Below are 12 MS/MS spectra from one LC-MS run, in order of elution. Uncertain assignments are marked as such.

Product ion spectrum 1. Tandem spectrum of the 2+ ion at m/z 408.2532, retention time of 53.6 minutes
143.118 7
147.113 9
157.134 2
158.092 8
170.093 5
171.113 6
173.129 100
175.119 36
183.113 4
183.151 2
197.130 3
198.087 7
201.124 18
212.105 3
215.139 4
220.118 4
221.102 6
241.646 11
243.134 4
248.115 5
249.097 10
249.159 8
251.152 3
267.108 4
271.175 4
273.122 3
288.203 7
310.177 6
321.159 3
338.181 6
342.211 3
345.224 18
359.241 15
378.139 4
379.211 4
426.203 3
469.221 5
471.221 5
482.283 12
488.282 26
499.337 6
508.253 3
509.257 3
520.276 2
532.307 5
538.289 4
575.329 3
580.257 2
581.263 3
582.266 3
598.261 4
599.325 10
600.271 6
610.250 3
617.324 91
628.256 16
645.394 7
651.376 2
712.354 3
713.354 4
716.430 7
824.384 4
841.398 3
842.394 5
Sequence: VAISNAIK [leaning, 70%]; or VALVTGQK [doubtful, 15%]
Different peptides fit this precursor.
Annotation for the first candidate:
143.118: a2
147.113: y1
171.113: b2
532.307: y5
645.394: y6
651.376: b7-H2O
716.430: y7
Probable co-eluting peptide: LQHEIEMYR/3 at m/z 406.87, with y1 175.119, y2 338.181, b3 379.211, y3 469.221, b4 508.253, y4 598.261

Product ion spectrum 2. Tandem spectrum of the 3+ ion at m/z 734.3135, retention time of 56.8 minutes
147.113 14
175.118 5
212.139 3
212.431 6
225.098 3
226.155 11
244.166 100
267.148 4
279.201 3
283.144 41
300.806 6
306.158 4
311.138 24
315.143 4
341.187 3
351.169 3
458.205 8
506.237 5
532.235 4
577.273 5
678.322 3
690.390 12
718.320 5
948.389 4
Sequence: YFFFHHSHGDTM[Oxidation]TAM[Oxidation]DPK [fairly confident, 90%]
Calculated mass: 2199.9142 Da | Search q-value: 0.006
Annotation:
147.113: y1
225.098: int HS
226.155: y2-H2O
244.166: y2
283.144: a2
311.138: b2
341.187: y3-H2O
458.205: b3
506.237: y4
577.273: y5
678.322: y6

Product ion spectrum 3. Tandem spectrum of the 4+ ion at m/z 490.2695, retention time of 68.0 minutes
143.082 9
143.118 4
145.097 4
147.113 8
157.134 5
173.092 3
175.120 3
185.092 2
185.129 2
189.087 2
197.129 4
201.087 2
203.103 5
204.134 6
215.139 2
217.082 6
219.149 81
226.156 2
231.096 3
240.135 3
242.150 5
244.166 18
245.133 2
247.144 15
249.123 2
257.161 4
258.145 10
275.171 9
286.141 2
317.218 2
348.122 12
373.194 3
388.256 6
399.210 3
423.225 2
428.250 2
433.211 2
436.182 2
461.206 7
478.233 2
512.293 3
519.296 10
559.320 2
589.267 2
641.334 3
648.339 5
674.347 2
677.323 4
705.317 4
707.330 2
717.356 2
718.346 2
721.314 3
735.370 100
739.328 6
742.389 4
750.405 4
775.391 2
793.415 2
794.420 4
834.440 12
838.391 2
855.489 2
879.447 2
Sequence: KKGGEIEILTNTDNQGIK [fairly confident, 90%]
Calculated mass: 1957.0480 Da | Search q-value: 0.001
Annotation:
147.113: y1
317.218: y3
428.250: b8 2+
559.320: y5
674.347: y6
775.391: y7
794.420: y14 2+
855.489: b8
Probable co-eluting peptide: FVSEMLQK/2 at m/z 491.26, with b2 247.144, y2 275.171, y3 388.256, y4 519.296, y5 648.339, y6 735.370, y7 834.440

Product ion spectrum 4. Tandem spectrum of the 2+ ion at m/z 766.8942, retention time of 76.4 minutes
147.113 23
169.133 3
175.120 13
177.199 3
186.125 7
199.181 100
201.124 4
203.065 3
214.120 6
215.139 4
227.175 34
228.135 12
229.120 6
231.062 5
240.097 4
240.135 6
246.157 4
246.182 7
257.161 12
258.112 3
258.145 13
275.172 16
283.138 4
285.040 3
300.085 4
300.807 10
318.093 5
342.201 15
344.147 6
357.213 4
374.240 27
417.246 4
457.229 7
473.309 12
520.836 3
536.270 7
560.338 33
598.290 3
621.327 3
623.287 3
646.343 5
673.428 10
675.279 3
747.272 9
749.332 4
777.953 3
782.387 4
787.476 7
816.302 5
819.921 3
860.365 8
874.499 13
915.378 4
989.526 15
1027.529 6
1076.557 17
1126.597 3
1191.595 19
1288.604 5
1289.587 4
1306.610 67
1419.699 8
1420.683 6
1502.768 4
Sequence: ILDDSDSNISVVQK [confident, 99%]
Calculated mass: 1531.7730 Da | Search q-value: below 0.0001
Annotation:
147.113: y1
199.181: a2
201.124: int IS
203.065: int DS
227.175: b2
228.135: int NI
229.120: int LD
231.062: int DD
257.161: y2-H2O
258.145: y2-NH3
275.172: y2
300.085: int DDS-H2O
318.093: int DDS
342.201: b3
344.147: int LDD
357.213: y3-NH3
374.240: y3
457.229: b4
473.309: y4
560.338: y5
673.428: y6
787.476: y7
860.365: b8
874.499: y8
989.526: y9
1076.557: y10
1191.595: y11
1288.604: y12-H2O
1289.587: y12-NH3
1306.610: y12
1419.699: y13

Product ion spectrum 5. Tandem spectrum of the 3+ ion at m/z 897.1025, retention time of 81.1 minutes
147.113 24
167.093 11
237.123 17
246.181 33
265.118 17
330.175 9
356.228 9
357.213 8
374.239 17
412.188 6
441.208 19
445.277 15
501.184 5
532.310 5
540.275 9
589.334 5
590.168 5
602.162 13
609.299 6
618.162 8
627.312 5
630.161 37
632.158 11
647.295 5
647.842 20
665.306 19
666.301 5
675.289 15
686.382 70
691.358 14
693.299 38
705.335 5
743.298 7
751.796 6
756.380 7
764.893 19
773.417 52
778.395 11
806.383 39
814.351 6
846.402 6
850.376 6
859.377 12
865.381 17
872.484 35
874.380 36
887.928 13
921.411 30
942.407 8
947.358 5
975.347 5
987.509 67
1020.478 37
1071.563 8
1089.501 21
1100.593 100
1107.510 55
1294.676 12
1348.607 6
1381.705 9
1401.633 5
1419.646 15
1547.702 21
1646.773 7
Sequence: [Gln->pyro-Glu]-QHDHLEAQKQEYQQAVQQLEQK [fairly confident, 90%]
Calculated mass: 2688.2892 Da | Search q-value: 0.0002
Annotation:
147.113: y1
501.184: b4
773.417: y6
814.351: b7
865.381: b14-NH3 2+
872.484: y7
942.407: b8

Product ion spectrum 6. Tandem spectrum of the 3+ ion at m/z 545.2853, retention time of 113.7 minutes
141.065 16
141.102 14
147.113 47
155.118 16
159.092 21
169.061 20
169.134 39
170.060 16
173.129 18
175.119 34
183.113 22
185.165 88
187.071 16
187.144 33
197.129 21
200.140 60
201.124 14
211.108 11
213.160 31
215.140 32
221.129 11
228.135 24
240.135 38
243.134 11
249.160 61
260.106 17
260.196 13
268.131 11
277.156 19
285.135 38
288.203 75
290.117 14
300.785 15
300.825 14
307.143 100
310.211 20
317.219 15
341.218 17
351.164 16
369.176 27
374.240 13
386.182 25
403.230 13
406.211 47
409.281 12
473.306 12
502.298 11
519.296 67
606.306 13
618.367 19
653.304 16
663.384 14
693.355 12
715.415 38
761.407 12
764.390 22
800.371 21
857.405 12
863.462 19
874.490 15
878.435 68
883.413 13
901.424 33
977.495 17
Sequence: EGVTFHFTPVLVC[Carbamidomethyl]K [confident, 99%]
Calculated mass: 1632.8334 Da | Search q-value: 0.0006
Annotation:
147.113: y1
169.061: b2-H2O
187.071: b2
268.131: b3-H2O
290.117: y2-NH3
307.143: y2
310.211: int PVL
369.176: b4-H2O
386.182: int TFH
406.211: y3
409.281: int PVLV
519.296: y4
618.367: y5
653.304: b6-H2O
715.415: y6
800.371: b7-H2O
901.424: b8-H2O
Probable co-eluting peptide: VINAFNDGLK/2 at m/z 545.80, with b2 213.160, y2 260.196, y3 317.219, y6 693.355, y7 764.390, y8 878.435

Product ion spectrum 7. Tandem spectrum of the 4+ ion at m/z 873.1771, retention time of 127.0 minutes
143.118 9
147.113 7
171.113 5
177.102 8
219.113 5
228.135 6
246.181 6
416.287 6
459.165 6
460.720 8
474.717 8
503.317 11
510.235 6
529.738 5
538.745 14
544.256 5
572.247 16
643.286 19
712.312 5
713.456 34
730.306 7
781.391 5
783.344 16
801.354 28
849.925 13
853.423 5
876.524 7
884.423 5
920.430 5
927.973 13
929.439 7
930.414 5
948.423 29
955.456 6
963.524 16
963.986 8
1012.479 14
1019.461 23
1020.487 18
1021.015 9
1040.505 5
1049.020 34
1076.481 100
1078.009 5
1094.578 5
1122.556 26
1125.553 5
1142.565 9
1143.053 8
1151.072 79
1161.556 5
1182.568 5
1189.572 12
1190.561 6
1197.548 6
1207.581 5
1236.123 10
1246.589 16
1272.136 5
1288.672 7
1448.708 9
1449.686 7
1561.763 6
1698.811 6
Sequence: SSM[Oxidation]HLASAFAGIGFGNAGVHLC[Carbamidomethyl]HGMSYPISGLVK [confident, 99%]
Calculated mass: 3488.6792 Da | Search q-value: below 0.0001
Annotation:
143.118: int GI-CO
147.113: y1
171.113: int GI
219.113: int AF
228.135: int GIG
246.181: y2
416.287: y4
459.165: b4
474.717: b9 2+
503.317: y5
510.235: b10 2+
529.738: b11-H2O 2+
538.745: b11 2+
544.256: a5
572.247: b5
643.286: b6
712.312: b7-H2O
713.456: y7
781.391: y14 2+
783.344: b8-H2O
801.354: b8
849.925: y15 2+
876.524: y8
884.423: b9-CH4SO
920.430: a9
927.973: y17 2+
930.414: b9-H2O
948.423: b9
1012.479: b11-CH4SO
1019.461: b10
1040.505: y20-NH3 2+
1049.020: y20 2+
1076.481: b11
1122.556: y21 2+
1142.565: y22-NH3 2+
1151.072: y22 2+
1189.572: b12
1236.123: y24 2+
1246.589: b13
1288.672: y12
1448.708: y13

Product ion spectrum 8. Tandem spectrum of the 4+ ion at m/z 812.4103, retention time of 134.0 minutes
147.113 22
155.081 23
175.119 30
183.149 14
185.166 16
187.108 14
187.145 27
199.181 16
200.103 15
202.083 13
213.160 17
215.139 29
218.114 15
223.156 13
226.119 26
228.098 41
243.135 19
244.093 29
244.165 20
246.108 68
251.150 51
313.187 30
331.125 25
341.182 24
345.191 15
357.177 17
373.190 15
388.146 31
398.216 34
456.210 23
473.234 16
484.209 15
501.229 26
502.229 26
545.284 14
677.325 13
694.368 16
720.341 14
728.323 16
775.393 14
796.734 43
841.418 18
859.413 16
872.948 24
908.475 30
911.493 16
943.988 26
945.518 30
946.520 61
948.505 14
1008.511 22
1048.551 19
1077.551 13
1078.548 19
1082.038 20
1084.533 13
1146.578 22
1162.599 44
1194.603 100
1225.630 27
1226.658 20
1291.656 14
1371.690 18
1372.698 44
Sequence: SGTIGSNELPGAFEAAGFHLNQHIYSM[Oxidation]IIR [fairly confident, 90%]
Calculated mass: 3245.5928 Da | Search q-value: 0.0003
Annotation:
175.119: y1
200.103: int AAG
218.114: a3
226.119: int PGA
228.098: b3-H2O
246.108: b3
331.125: int SNE
341.182: b4-H2O
357.177: int NEL
373.190: int PGAF
388.146: int GSNE
398.216: int FHL
502.229: int PGAFE
728.323: b8-H2O
796.734: y21 3+
841.418: b9-H2O
859.413: b9
872.948: y14 2+
908.475: y15 2+
911.493: y7
943.988: y16 2+
1008.511: y17 2+
1048.551: y8
1082.038: y18 2+
1084.533: b12
1162.599: y21-CH4SO 2+
1194.603: y21 2+
1226.658: y10-CH4SO
1372.698: y24 2+

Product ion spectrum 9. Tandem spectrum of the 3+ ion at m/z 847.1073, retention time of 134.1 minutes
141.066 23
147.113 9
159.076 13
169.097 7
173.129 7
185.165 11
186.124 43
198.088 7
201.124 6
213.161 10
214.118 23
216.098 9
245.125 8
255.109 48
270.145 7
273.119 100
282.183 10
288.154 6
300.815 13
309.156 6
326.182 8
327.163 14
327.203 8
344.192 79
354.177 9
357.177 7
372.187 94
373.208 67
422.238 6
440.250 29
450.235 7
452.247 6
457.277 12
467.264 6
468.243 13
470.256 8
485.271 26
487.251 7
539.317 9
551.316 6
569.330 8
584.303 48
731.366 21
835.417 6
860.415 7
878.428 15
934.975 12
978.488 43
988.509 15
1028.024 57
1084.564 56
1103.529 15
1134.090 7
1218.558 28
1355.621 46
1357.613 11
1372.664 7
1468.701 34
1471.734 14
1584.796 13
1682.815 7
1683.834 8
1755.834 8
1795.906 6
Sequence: GTNVIVSLSSILHDDKEFPNPEK [confident, 99%]
Calculated mass: 2538.2966 Da | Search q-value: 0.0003
Annotation:
141.066: b2-H2O
147.113: y1
159.076: b2
173.129: int SL-CO
185.165: int VI-CO
186.124: int NV-CO
198.088: int TN-H2O
201.124: int SL
213.161: int VI
214.118: int NV
216.098: int TN
245.125: a3
255.109: b3-H2O
270.145: int SLS-H2O
273.119: b3
288.154: int SLS
309.156: int PNP
327.203: int NVI
344.192: a4
354.177: b4-H2O
372.187: b4
373.208: y3
457.277: a5
467.264: b5-H2O
468.243: b5-NH3
485.271: b5
487.251: y4
584.303: y5
731.366: y6
860.415: y7
878.428: y15 2+
934.975: y16 2+
988.509: y8
1028.024: y18 2+
1084.564: y19 2+
1103.529: y9
1134.090: y20 2+
1218.558: y10
1355.621: y11
1468.701: y12

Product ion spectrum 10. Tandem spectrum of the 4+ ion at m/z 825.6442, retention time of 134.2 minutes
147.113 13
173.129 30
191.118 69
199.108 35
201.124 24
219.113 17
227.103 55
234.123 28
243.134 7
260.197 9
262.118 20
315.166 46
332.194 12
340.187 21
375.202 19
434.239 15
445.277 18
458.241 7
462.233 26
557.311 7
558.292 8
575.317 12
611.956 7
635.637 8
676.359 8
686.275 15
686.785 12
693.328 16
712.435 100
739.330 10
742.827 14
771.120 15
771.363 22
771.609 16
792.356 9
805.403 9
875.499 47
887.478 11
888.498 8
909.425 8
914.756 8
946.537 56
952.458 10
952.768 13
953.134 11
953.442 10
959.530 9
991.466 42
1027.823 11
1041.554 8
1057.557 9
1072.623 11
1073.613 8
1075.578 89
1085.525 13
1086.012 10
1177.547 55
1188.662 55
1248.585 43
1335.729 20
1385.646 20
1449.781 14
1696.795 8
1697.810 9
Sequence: AFPELFQC[Carbamidomethyl]HGTADDLVLHAWGEETNSNLK [fairly confident, 90%]
Calculated mass: 3298.5353 Da | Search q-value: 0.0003
Annotation:
147.113: y1
191.118: a2
219.113: b2
260.197: y2
340.187: int PEL
558.292: b5
575.317: y5
676.359: y6
693.328: y12 2+
771.120: y27 4+
805.403: y7
914.756: y24 3+
952.458: y25 3+
991.466: y9
1027.823: y27 3+
1085.525: y20 2+
1177.547: y10
1248.585: y11
1385.646: y12
Probable co-eluting peptide: TVNFLEAYPGILGQK/2 at m/z 825.45, with b2 201.124, b3 315.166, y3 332.194, y4 445.277, b4 462.233, y7 712.435, y8 875.499, y9 946.537, y10 1075.578, y11 1188.662, y12 1335.729, y13 1449.781

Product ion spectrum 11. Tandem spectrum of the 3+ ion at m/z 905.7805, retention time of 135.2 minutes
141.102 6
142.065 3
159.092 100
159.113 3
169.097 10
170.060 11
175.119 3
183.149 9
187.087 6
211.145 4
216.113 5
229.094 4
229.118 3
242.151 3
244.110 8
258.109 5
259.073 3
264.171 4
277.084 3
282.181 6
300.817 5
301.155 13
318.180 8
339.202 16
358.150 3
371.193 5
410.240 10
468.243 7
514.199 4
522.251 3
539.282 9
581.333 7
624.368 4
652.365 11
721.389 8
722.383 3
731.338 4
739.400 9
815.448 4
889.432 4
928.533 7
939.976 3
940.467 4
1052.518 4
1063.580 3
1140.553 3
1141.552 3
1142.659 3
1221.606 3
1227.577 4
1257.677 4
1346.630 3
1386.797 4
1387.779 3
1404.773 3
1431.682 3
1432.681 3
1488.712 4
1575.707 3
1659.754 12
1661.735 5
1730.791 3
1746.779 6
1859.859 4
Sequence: APLQELSPSEEEALRLDFSNNGWL [fairly confident, 90%]
Calculated mass: 2714.3188 Da | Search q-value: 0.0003
Annotation:
141.102: a2
159.092: immonium W
169.097: b2
183.149: int PL-CO
211.145: int PL
216.113: int GW-CO
229.094: int NN
229.118: int LD
242.151: int LQ
244.110: int GW
258.109: int QE
264.171: b3-H2O
282.181: b3
318.180: y2
339.202: int PLQ
358.150: int NGW
371.193: int LQE
410.240: b4
468.243: int PLQE
522.251: b5-NH3
539.282: b5
581.333: int PLQEL
624.368: a6
652.365: b6
721.389: b7-H2O
739.400: b7
939.976: b17 2+
1052.518: b10
1221.606: y10

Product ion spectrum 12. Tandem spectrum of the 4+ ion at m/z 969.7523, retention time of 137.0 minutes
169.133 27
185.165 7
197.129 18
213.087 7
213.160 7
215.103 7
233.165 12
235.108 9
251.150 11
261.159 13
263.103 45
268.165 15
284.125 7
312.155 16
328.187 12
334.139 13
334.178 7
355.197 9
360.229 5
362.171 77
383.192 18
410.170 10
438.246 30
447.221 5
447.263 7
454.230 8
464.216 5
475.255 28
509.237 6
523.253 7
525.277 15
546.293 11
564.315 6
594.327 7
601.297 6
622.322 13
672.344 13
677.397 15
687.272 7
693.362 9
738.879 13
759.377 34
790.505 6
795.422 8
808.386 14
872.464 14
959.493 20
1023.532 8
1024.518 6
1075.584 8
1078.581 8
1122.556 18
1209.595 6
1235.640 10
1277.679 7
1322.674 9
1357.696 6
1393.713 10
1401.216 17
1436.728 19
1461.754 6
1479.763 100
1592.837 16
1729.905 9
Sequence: FDVLFADPVASC[Carbamidomethyl]GDLIAELLHIPFLYSLSFSPGHK [confident, 99%]
Calculated mass: 3874.9644 Da | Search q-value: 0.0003
Annotation:
169.133: int PV-CO
185.165: int VL-CO
197.129: int PV
213.087: int DP
213.160: int VL
215.103: int DV
233.165: int LF-CO
235.108: a2
251.150: int LH
261.159: int LF
263.103: b2
268.165: int PVA
284.125: int ADP
312.155: int DPV
328.187: int DVL
334.139: int FAD
334.178: a3
355.197: int PVAS
360.229: int VLF
362.171: b3
383.192: int ADPV
438.246: y4
447.221: int LFAD
475.255: b4
525.277: y5
594.327: a5
622.322: b5
672.344: y6
693.362: b6
759.377: y7
808.386: b7
872.464: y8
959.493: y9
1023.532: y28 3+
1078.581: y19 2+
1122.556: y10
1235.640: y11
1277.679: y23 2+
1357.696: y24 2+
1401.216: y25 2+
1436.728: y26 2+
1461.754: y13-H2O
1479.763: y13
1592.837: y14
1729.905: y15

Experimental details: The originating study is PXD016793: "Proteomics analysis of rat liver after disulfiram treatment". Species of origin: Rattus norvegicus. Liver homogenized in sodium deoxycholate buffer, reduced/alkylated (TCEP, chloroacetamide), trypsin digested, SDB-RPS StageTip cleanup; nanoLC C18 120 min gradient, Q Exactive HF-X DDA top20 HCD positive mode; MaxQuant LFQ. Recorded for this sample: strain: Sprague-Dawley; material: liver; treatment: disulfiram; dose: 100 mg/kg body weight; medium: standard diet; time: 12 weeks. Proteins were subjected to digestion with trypsin. How were the ions fragmented? By HCD.